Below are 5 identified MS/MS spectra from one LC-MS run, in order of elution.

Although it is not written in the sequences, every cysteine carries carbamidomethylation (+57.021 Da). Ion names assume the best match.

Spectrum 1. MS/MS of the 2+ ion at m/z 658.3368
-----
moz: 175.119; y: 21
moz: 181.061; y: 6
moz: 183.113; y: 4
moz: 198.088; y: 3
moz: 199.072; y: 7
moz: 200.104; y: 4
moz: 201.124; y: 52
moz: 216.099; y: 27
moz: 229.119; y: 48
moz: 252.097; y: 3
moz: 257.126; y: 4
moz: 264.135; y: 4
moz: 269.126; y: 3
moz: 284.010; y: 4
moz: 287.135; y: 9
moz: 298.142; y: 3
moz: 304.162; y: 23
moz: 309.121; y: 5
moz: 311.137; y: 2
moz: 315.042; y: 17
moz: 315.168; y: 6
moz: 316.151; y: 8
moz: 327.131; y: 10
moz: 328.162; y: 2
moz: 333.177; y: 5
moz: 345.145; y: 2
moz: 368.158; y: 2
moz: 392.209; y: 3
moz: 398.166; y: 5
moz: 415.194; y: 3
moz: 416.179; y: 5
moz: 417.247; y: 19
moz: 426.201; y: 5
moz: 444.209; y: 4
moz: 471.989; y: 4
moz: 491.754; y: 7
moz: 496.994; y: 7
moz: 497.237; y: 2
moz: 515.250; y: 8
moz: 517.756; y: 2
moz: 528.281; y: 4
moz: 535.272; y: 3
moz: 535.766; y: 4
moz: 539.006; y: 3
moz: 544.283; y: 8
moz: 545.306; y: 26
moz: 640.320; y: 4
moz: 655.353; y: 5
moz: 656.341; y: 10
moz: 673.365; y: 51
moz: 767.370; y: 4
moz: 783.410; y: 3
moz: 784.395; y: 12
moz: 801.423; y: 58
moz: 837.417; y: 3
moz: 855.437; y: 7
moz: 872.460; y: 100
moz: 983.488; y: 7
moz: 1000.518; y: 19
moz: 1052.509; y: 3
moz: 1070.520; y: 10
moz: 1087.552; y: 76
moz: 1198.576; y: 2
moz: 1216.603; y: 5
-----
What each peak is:
m/z 175.119: y(1)+
m/z 198.088: SQ-H2O internal
m/z 200.104: QA internal
m/z 201.124: a(2)+
m/z 216.099: SQ internal
m/z 229.119: b(2)+
m/z 257.126: QQ internal
m/z 287.135: y(2)-NH3+
m/z 298.142: b(3)-H2O+
m/z 304.162: y(2)+
m/z 316.151: b(3)+
m/z 328.162: QAQ internal
m/z 392.209: y(6)-H2O++
m/z 415.194: SQAQ internal
m/z 416.179: ESQA internal
m/z 417.247: y(3)+
m/z 426.201: b(4)-H2O+
m/z 444.209: b(4)+
m/z 491.754: y(8)-H2O++
m/z 497.237: b(5)-H2O+
m/z 515.250: b(5)+
m/z 528.281: y(4)-NH3+
m/z 535.272: y(9)-H2O++
m/z 535.766: y(9)-NH3++
m/z 544.283: y(9)++
m/z 545.306: y(4)+
m/z 655.353: y(5)-H2O+
m/z 656.341: y(5)-NH3+
m/z 673.365: y(5)+
m/z 783.410: y(6)-H2O+
m/z 784.395: y(6)-NH3+
m/z 801.423: y(6)+
m/z 855.437: y(7)-NH3+
m/z 872.460: y(7)+
m/z 983.488: y(8)-NH3+
m/z 1000.518: y(8)+
m/z 1070.520: y(9)-NH3+
m/z 1087.552: y(9)+
m/z 1198.576: y(10)-H2O+
m/z 1216.603: y(10)+
Hits:
1. VESQAQQQLER, 99%
Source protein: Voltage-dependent L-type calcium channel subunit beta-3 (CACNB3, P54284)

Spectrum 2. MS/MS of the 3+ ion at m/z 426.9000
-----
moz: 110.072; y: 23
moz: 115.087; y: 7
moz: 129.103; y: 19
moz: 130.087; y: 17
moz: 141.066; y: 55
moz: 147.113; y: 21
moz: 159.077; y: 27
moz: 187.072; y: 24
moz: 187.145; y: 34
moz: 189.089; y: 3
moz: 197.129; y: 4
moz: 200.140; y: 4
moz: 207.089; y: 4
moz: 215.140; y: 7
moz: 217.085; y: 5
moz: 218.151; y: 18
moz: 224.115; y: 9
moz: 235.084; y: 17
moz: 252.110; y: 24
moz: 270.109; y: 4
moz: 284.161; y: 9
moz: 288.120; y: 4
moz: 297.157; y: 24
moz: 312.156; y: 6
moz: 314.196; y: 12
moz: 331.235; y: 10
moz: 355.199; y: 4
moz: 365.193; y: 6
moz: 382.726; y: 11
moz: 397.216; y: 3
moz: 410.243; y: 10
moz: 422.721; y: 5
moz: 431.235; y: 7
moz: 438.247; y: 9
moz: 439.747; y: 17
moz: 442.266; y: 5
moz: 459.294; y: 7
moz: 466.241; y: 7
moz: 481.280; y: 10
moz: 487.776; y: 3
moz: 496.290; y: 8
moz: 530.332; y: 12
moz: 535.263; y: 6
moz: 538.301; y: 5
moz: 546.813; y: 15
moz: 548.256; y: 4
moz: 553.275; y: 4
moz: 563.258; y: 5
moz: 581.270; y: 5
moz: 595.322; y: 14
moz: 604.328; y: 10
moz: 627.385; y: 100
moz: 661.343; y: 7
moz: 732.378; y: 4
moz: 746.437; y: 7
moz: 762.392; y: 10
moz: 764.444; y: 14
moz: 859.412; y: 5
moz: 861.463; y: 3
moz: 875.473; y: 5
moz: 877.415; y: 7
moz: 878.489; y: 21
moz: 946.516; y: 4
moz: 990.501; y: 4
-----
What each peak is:
m/z 110.072: immonium H
m/z 129.103: y(1)-H2O+
m/z 130.087: y(1)-NH3+
m/z 147.113: y(1)+
m/z 159.077: a(2)+
m/z 187.072: b(2)+
m/z 187.145: TI-CO internal
m/z 189.089: DT-CO internal
m/z 197.129: TI-H2O internal
m/z 200.140: y(2)-H2O+
m/z 215.140: TI internal
m/z 217.085: DT internal
m/z 218.151: y(2)+
m/z 224.115: NH-CO internal
m/z 252.110: NH internal
m/z 270.109: b(3)-H2O+
m/z 288.120: b(3)+
m/z 297.157: PAQ internal
m/z 314.196: y(6)++
m/z 331.235: y(3)+
m/z 365.193: INH internal
m/z 382.726: y(7)++
m/z 410.243: PAQL internal
m/z 431.235: y(8)-NH3++
m/z 439.747: y(8)++
m/z 442.266: y(4)-NH3+
m/z 459.294: y(4)+
m/z 466.241: TINH internal
m/z 481.280: PAQLA internal
m/z 487.776: y(9)-NH3++
m/z 496.290: y(9)++
m/z 530.332: y(5)+
m/z 538.301: y(10)-NH3++
m/z 546.813: y(10)++
m/z 595.322: y(11)-H2O++
m/z 604.328: y(11)++
m/z 627.385: y(6)+
m/z 764.444: y(7)+
m/z 861.463: y(8)-NH3+
m/z 878.489: y(8)+
Hits:
1. ADTINHPAQLAK, 99%
Source protein: Voltage-dependent L-type calcium channel subunit beta-3 (CACNB3, P54284)

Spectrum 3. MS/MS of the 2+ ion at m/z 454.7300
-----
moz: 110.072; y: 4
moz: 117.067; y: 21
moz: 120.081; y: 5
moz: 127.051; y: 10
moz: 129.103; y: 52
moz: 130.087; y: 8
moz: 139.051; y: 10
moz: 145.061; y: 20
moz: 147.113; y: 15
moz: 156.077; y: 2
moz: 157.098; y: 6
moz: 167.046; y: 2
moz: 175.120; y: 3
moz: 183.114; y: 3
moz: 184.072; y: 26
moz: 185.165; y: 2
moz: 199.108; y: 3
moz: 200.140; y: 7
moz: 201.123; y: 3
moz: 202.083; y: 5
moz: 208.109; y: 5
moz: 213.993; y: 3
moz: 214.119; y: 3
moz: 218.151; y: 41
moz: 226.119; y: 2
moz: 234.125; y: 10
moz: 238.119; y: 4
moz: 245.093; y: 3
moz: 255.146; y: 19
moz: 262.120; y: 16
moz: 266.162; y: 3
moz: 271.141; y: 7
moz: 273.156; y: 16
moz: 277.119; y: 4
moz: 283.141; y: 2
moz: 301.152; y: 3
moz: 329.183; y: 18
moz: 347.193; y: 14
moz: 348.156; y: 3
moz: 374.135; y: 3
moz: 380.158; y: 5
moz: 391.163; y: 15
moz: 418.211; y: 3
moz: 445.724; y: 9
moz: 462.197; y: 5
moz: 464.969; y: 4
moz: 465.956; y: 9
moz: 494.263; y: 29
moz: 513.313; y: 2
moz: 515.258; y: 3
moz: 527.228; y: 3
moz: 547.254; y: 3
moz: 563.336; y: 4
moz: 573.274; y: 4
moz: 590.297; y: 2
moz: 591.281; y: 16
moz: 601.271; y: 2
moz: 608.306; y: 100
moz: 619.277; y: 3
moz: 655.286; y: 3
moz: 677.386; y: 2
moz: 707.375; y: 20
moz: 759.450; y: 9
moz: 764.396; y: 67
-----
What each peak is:
m/z 117.067: a(2)+
m/z 120.081: immonium F
m/z 127.051: b(2)-H2O+
m/z 129.103: y(1)-H2O+
m/z 130.087: y(1)-NH3+
m/z 145.061: b(2)+
m/z 147.113: y(1)+
m/z 157.098: GV internal
m/z 184.072: b(3)-H2O+
m/z 200.140: y(2)-H2O+
m/z 201.123: y(2)-NH3+
m/z 202.083: b(3)+
m/z 214.119: VN internal
m/z 218.151: y(2)+
m/z 234.125: NF-CO internal
m/z 262.120: NF internal
m/z 271.141: GVN internal
m/z 273.156: a(4)+
m/z 277.119: FE internal
m/z 283.141: b(4)-H2O+
m/z 301.152: b(4)+
m/z 329.183: y(3)-H2O+
m/z 347.193: y(3)+
m/z 348.156: FEA internal
m/z 391.163: NFE internal
m/z 418.211: GVNF internal
m/z 445.724: precursor-H2O++
m/z 462.197: NFEA internal
m/z 494.263: y(4)+
m/z 590.297: y(5)-H2O+
m/z 591.281: y(5)-NH3+
m/z 608.306: y(5)+
m/z 707.375: y(6)+
m/z 764.396: y(7)+
Hits:
1. GSGVNFEAK, 99%
Source protein: Voltage-dependent L-type calcium channel subunit beta-3 (CACNB3, P54284)

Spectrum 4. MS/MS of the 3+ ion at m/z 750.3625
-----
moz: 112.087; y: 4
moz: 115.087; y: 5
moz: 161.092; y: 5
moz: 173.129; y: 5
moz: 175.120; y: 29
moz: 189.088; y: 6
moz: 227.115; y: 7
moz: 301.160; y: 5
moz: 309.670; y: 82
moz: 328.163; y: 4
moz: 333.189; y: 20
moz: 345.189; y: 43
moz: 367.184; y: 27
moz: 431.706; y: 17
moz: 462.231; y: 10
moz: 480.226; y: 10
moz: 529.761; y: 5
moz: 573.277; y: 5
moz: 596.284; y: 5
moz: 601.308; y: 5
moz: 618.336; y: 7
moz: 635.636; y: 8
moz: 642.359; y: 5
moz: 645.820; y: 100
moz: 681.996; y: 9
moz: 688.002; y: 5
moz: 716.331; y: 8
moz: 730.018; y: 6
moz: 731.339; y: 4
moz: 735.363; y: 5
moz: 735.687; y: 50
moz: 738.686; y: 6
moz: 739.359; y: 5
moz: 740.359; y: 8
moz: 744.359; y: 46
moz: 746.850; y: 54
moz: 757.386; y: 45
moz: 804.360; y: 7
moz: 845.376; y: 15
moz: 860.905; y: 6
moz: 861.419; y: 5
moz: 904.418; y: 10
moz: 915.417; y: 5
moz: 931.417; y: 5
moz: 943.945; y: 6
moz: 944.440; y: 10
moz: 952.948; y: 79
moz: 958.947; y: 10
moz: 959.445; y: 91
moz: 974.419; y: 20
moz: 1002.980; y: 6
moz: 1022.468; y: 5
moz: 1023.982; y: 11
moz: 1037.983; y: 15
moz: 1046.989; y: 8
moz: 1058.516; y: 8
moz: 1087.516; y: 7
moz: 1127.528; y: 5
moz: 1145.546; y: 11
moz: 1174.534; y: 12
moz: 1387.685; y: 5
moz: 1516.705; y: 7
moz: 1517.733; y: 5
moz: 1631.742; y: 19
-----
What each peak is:
m/z 112.087: immonium R-NH3
m/z 161.092: a(2)+
m/z 175.120: y(1)+
m/z 189.088: b(2)+
m/z 301.160: y(5)-NH3++
m/z 309.670: y(5)++
m/z 328.163: b(3)-NH3+
m/z 333.189: y(3)+
m/z 345.189: b(3)+
m/z 367.184: y(6)++
m/z 431.706: y(7)++
m/z 462.231: y(4)+
m/z 480.226: b(9)++
m/z 529.761: b(10)++
m/z 573.277: b(11)++
m/z 596.284: y(10)++
m/z 601.308: y(5)-NH3+
m/z 618.336: y(5)+
m/z 635.636: y(17)+++
m/z 642.359: b(6)+
m/z 645.820: y(11)++
m/z 716.331: y(6)-NH3+
m/z 740.359: b(7)-NH3+
m/z 744.359: precursor-H2O+++
m/z 746.850: y(13)++
m/z 757.386: b(7)+
m/z 804.360: y(14)++
m/z 845.376: y(7)-NH3+
m/z 860.905: y(15)++
m/z 904.418: y(16)++
m/z 943.945: y(17)-H2O++
m/z 944.440: y(17)-NH3++
m/z 952.948: y(17)++
m/z 958.947: b(17)++
m/z 959.445: b(9)+
m/z 974.419: y(8)-NH3+
m/z 1037.983: b(19)++
m/z 1058.516: b(10)+
m/z 1127.528: b(11)-H2O+
m/z 1145.546: b(11)+
m/z 1174.534: y(10)-NH3+
m/z 1387.685: b(13)+
m/z 1516.705: b(14)+
m/z 1631.742: b(15)+
Hits:
1. TSRPSLDSDVSLEEDRESAR, 99%
Source protein: Voltage-dependent L-type calcium channel subunit beta-3 (CACNB3, P54284)

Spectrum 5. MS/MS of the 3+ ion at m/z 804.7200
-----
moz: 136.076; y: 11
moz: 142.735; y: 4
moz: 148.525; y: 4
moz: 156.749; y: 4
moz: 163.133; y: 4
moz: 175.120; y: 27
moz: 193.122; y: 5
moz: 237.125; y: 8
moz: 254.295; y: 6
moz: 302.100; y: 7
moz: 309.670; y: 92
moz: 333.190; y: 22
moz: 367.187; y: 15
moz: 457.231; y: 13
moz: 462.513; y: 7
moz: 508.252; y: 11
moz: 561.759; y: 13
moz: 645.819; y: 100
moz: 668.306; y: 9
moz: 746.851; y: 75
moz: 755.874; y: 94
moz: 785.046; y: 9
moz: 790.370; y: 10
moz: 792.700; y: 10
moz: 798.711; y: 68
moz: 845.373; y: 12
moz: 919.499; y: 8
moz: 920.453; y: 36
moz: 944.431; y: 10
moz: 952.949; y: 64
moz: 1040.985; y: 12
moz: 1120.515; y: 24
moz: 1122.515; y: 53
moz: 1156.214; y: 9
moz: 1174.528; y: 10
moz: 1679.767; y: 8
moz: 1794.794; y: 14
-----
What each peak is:
m/z 136.076: immonium Y
m/z 175.120: y(1)+
m/z 237.125: a(2)+
m/z 309.670: y(5)++
m/z 333.190: y(3)+
m/z 367.187: y(6)++
m/z 508.252: b(4)+
m/z 561.759: b(10)++
m/z 645.819: y(11)++
m/z 746.851: y(13)++
m/z 798.711: precursor-H2O+++
m/z 845.373: y(7)-NH3+
m/z 920.453: b(8)+
m/z 944.431: y(17)-NH3++
m/z 952.949: y(17)++
m/z 1122.515: b(10)+
m/z 1174.528: y(10)-NH3+
m/z 1679.767: b(15)+
m/z 1794.794: b(16)+
Hits:
1. YTSRPSLDSDVSLEEDRESAR, 90%
Source protein: Voltage-dependent L-type calcium channel subunit beta-3 (CACNB3, P54284)

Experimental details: Sample species: Homo sapiens. Fragment ions were generated by HCD.